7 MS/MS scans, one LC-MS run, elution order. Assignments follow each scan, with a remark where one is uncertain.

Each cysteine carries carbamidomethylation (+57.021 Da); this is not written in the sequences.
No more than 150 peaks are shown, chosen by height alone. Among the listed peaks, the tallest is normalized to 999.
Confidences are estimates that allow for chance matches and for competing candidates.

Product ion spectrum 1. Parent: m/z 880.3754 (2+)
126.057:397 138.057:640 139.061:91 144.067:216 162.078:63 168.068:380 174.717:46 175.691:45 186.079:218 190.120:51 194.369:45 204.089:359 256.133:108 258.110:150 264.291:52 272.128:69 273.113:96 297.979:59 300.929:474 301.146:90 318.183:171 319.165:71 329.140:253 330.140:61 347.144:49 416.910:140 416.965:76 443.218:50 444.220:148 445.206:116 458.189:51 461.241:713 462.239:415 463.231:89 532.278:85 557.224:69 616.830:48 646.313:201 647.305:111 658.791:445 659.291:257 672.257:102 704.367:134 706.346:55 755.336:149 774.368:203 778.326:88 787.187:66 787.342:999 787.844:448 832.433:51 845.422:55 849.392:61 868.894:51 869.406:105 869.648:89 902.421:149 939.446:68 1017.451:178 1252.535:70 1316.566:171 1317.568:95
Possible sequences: unidentified
Neutral mass: 1758.736 Da

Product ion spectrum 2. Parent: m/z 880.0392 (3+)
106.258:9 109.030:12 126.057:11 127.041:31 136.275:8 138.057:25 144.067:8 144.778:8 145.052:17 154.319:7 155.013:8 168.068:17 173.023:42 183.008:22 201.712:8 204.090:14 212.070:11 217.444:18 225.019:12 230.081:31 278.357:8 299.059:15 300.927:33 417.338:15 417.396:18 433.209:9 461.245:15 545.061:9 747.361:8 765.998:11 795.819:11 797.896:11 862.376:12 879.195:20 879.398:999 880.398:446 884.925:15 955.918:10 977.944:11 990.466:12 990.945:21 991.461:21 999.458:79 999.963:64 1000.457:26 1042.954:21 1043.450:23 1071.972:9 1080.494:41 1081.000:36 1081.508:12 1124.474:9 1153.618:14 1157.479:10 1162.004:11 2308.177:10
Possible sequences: unknown
Neutral mass: 2637.096 Da

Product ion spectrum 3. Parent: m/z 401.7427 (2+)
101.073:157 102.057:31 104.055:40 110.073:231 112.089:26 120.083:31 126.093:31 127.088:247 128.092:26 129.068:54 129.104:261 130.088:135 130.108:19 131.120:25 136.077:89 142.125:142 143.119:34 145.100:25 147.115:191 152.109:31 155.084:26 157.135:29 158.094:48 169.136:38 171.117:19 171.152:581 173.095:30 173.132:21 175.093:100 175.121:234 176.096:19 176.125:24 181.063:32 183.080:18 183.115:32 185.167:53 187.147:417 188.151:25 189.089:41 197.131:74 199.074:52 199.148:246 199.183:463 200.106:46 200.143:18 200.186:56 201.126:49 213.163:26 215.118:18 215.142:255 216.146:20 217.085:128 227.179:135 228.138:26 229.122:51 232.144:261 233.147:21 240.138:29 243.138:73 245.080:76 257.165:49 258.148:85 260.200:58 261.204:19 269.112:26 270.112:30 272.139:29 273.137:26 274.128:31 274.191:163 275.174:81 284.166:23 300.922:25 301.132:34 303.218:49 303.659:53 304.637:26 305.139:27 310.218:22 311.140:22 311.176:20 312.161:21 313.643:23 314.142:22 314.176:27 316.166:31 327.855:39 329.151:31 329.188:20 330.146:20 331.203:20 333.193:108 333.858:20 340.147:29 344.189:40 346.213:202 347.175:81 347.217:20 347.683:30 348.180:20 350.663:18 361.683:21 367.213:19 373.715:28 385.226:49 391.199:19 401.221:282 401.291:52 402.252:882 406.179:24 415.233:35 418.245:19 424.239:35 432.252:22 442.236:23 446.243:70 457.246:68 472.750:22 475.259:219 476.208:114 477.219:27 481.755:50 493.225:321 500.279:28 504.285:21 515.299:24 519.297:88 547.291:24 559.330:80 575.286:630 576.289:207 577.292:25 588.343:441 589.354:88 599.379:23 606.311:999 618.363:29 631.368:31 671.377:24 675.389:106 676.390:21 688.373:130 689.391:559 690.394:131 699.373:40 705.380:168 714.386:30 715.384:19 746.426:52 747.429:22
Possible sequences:
  ITIEAQK, probability 50%
  ITLEAQK, probability 50%
Mass alone cannot separate the I and L versions.
Neutral mass: 801.471 Da
Marked peaks, assuming the first: [(689.391, "y6"), (588.343, "y5"), (187.147, "a2"), (129.104, "y1-H2O"), (215.142, "b2"), (475.259, "y4"), (346.213, "y3"), (147.115, "y1"), (101.073, "Imm-Q"), (130.088, "y1-NH3"), (690.394, "y6 iso1"), (258.148, "y2-NH3"), (275.174, "y2"), (197.131, "b2-H2O"), (457.246, "y4-H2O"), (257.165, "y2-H2O"), (344.189, "internal TIE"), (329.151, "internal EAQ"), (102.057, "Imm-E"), (314.176, "internal IEA"), (188.151, "a2 iso1"), (671.377, "y6-H2O"), (442.236, "internal IEAQ"), (311.140, "internal EAQ-H2O"), (310.218, "b3-H2O"), (329.188, "y3-NH3"), (216.146, "b2 iso1"), (347.217, "y3 iso1"), (130.108, "y1-H2O iso1")]
Likely interfering peptide: GALDTAGVTDRK, charge 3, m/z 401.89; its peaks: b2 129.068, y2 303.218, y3 418.245, y4 519.297, y5 618.363, y6 675.389, y7 746.426

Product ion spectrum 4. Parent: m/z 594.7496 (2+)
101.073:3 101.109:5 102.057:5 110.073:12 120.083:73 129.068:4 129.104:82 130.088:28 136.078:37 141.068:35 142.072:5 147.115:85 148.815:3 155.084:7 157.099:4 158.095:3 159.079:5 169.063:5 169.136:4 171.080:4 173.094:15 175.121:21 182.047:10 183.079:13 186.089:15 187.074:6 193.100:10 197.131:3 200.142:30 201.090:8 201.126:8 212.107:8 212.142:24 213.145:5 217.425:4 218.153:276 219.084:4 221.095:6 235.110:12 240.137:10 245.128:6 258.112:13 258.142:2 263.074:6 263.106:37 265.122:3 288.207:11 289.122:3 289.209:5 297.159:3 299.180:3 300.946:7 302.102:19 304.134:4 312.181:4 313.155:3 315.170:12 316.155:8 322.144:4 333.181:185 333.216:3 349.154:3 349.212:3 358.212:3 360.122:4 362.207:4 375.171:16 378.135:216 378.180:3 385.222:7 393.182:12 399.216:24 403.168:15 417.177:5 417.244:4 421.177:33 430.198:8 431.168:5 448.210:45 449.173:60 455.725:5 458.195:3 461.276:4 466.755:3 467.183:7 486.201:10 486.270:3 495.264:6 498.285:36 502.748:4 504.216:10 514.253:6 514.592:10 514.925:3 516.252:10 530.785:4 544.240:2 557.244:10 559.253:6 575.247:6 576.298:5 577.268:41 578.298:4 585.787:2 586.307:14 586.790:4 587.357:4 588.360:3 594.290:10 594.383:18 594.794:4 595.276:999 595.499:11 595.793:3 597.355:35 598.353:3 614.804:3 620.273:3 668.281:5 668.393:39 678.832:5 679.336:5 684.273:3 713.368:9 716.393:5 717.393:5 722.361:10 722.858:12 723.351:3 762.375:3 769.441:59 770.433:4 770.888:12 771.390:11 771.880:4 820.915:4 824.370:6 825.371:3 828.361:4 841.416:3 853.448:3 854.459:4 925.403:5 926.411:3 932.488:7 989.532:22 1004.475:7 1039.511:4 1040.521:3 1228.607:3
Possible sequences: none found
Neutral mass: 1187.485 Da

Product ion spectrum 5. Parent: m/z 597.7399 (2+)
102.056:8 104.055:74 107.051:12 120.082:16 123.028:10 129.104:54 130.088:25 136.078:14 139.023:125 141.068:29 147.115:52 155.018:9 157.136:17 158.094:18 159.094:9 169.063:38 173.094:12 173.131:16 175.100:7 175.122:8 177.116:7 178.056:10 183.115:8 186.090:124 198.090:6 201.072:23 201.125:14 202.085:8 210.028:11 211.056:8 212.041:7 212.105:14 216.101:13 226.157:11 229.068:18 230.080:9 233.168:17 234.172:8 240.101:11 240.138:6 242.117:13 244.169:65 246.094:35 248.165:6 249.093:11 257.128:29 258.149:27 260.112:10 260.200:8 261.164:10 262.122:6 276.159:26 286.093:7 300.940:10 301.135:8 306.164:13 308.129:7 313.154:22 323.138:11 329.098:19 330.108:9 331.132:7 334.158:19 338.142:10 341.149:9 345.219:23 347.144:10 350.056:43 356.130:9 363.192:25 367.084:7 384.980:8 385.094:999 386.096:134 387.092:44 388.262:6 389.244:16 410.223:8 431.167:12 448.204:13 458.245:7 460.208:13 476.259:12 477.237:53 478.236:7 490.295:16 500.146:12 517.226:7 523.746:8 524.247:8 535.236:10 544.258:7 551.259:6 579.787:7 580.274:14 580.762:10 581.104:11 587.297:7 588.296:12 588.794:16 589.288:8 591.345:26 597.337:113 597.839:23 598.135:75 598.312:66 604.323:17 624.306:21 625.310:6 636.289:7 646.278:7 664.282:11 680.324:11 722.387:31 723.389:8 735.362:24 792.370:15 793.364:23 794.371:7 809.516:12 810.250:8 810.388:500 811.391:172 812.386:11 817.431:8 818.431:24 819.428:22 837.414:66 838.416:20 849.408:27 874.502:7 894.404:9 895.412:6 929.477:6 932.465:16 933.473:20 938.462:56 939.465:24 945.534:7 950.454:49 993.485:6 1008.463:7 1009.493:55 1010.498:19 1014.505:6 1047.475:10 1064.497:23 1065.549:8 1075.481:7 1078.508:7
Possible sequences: unknown
Neutral mass: 1193.465 Da

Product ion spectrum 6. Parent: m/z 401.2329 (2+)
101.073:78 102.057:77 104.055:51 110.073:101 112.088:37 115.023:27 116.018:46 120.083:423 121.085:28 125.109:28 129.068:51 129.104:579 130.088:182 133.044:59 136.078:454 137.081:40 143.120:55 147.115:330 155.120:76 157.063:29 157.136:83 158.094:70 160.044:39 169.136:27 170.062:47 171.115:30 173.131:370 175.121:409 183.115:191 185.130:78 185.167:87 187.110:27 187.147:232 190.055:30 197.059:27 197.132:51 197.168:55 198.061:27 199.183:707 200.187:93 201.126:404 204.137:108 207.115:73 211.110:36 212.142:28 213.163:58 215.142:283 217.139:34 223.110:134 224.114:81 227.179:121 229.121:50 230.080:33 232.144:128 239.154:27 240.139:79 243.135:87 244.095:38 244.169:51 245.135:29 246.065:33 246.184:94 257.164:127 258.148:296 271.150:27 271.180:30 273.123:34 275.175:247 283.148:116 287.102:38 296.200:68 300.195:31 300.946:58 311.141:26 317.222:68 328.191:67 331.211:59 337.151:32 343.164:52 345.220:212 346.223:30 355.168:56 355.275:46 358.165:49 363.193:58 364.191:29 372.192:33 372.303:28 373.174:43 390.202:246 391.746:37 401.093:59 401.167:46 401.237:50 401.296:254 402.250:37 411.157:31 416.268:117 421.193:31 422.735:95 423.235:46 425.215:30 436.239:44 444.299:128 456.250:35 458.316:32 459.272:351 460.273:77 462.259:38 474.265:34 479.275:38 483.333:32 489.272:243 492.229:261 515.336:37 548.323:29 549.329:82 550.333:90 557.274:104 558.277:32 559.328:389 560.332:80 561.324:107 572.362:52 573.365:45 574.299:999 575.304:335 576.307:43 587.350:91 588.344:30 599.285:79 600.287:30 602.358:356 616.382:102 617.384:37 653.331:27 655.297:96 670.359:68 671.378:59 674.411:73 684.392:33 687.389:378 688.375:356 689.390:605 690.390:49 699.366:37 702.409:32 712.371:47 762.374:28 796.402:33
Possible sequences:
  IEDLVGR, probability 90%
Elemental formula: C34H60N10O12
Theoretical neutral mass: 800.4392 Da
Explained intensity: 13%
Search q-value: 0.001
Protein match: Inositol monophosphatase family protein (RAK27_16770, A0AAW9JXD4)
Residues: 75-81
Neutral mass: 800.451 Da
Marked peaks: [(175.121, "y1"), (559.328, "y5"), (688.375, "y6"), (215.142, "a2"), (232.144, "y2"), (444.299, "y4"), (243.135, "b2"), (560.332, "y5 iso1"), (102.057, "Imm-E"), (158.094, "y1-NH3"), (670.359, "y6-H2O"), (331.211, "y3"), (358.165, "b3"), (112.088, "Imm-R-NH3")]

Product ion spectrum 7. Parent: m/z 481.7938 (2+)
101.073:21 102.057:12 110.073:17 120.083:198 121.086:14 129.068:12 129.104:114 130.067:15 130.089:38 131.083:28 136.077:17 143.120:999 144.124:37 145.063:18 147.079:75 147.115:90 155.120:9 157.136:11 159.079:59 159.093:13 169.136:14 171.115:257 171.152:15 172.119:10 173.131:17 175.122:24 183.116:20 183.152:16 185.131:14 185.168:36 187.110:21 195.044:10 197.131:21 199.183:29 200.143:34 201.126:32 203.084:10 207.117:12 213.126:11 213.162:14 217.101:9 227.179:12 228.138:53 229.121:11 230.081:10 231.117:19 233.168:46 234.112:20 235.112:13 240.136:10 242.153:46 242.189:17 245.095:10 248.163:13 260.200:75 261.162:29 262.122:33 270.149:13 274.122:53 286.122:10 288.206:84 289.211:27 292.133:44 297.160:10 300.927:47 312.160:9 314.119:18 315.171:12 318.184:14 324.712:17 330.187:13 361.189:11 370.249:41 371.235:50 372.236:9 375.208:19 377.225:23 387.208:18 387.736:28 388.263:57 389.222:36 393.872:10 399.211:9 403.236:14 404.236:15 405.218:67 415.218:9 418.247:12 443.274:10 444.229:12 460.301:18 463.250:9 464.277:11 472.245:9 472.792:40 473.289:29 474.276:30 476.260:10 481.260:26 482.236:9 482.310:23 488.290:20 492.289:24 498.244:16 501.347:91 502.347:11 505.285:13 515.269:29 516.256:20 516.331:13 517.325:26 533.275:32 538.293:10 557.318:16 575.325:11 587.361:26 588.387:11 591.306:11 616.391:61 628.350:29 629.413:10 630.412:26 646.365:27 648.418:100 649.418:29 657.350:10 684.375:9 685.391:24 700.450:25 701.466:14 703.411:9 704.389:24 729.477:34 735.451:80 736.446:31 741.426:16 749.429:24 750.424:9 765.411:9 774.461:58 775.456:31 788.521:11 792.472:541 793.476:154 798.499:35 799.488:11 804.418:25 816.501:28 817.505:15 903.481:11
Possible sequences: no peptide assigned
Neutral mass: 961.573 Da

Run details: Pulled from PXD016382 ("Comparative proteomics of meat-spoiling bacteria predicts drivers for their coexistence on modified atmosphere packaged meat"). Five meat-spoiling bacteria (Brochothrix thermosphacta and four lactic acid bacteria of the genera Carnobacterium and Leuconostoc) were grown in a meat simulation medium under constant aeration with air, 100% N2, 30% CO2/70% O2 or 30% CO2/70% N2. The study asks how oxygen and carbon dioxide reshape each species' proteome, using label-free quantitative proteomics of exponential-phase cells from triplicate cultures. Recorded for this sample: material: bacterial cells; medium: meat simulation medium; time: exponential growth phase. Digest: trypsin. Acquisition: HCD on Q Exactive HF-X.